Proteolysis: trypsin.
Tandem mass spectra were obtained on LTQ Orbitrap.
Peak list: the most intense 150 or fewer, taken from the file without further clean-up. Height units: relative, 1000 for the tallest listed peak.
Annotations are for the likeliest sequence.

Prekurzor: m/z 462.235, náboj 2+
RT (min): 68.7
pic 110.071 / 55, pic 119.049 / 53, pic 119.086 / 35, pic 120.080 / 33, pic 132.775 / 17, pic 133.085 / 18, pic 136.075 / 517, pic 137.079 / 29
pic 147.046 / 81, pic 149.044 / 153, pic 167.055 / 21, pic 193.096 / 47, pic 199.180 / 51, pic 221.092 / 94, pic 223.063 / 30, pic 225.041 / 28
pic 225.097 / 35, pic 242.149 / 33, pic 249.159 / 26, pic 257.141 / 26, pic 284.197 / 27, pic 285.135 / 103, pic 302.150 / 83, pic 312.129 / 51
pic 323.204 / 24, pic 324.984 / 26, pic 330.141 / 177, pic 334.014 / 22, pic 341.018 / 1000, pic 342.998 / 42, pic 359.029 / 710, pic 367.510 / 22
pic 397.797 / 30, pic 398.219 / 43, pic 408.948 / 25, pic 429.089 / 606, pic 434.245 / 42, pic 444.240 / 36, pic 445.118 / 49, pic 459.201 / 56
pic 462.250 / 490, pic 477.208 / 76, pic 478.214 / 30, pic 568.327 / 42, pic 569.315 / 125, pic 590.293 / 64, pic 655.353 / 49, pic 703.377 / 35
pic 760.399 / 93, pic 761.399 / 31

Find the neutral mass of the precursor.
(m/z − 1.00728) × 2 = 922.455 Da.

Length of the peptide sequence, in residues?
8 amino acid residues.

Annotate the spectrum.
y3 +HSS 330.141
y4 +F 477.208
y5 +I 590.293
y6 +L 703.377
y7 +G 760.399
b2 +YG 221.092
y3-H2O 312.129
y4-H2O 459.201
a2 193.096
internal GLI 284.197
internal IFH 398.219
imm H 110.071
imm F 120.080
imm Y 136.075
imm Y M+1 137.079
y4 M+1 478.214
y7 M+1 761.399

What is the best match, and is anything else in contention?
{"YGLIFHSS": "99%"}

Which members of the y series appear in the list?
y3, y4, y5, y6 and y7.

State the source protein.
Nucleolar protein 56 (AT9943_LOCUS4049, A0A7G2E185), residues 1439 to 1446 (other genes whose proteins hold it: 4).

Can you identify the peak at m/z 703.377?
m/z 703.377 is y6: the last 6 residues (LIFHSS), charge 1+.